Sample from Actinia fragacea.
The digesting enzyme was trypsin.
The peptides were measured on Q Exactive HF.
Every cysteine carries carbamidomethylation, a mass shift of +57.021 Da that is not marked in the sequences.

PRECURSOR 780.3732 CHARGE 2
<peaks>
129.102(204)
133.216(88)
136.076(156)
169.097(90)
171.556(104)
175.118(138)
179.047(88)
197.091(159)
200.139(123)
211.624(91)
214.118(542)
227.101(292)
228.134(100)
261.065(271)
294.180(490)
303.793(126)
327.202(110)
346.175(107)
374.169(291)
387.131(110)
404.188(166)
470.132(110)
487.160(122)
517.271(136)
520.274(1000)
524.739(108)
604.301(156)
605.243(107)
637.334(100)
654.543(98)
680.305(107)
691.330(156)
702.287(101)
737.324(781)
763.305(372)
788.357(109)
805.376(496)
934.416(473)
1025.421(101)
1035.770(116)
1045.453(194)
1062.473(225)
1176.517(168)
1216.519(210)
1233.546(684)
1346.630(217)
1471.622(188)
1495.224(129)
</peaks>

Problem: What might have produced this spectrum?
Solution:
1. VNLGNQENSSLNDR [very high]

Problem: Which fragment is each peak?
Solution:
y11	1233.546
b2	214.118
y7	805.376
y8	934.416
y9	1062.473
y12	1346.630
y11-NH3	1216.519
y9-NH3	1045.453
y10	1176.517
y3	404.188
b2-NH3	197.091
y5	604.301
y6	691.330
y1	175.118
y4	517.271
int NL-CO	200.139
b3	327.202
y7-NH3	788.357
int NL	228.134

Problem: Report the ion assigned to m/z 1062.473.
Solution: Peak at m/z 1062.473, assigned y9: the last 9 residues (QENSSLNDR), charge 1+.